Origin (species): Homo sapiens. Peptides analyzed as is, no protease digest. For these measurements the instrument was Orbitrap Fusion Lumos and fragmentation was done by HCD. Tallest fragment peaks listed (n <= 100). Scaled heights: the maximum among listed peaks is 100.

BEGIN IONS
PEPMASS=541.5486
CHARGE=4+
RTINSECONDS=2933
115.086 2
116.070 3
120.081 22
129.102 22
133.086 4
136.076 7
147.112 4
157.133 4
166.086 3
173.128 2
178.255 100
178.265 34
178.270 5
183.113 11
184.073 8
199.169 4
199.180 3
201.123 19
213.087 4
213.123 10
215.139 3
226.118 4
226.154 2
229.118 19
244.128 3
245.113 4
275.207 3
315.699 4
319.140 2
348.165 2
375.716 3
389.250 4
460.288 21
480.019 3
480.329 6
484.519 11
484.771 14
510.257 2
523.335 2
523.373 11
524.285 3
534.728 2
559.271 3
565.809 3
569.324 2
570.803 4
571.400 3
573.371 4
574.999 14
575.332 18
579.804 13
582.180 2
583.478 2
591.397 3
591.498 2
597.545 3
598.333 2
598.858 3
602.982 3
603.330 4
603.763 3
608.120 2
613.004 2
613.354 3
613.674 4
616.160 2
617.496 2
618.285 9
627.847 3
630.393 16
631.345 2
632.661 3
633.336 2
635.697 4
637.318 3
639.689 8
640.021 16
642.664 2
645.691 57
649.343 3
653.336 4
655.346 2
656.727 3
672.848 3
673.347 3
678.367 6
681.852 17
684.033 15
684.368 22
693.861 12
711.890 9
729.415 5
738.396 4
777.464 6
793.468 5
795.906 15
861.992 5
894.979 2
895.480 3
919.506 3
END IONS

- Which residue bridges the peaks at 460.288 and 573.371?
  The separation is 113.083, consistent with leucine or isoleucine (L/I) at residue mass 113.084.

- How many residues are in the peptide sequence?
  Residues: 18.

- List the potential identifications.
  - LDPDHKYRFTLFGIANKK | 0.99

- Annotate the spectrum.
  645.69: y16³⁺, 120.08: imm(F), 129.10: y1-H2O, 684.37: y17³⁺ 13C, 460.29: y4, 229.12: b2, 201.12: a2, 575.33: y14³⁺ 13C, 630.39: y6, 795.91: b13²⁺, 684.03: y17³⁺, 575.00: y14³⁺, 484.77: y16⁴⁺ 13C, 693.86: b11²⁺, 484.52: y16⁴⁺, 136.08: imm(Y), 777.46: y7, 861.99: y14²⁺, 729.42: y12²⁺, 793.47: y13²⁺, 389.25: y3, 147.11: y1, 573.37: y5, 315.70: y6²⁺, 275.21: y2, 637.32: b10²⁺, 919.51: y15²⁺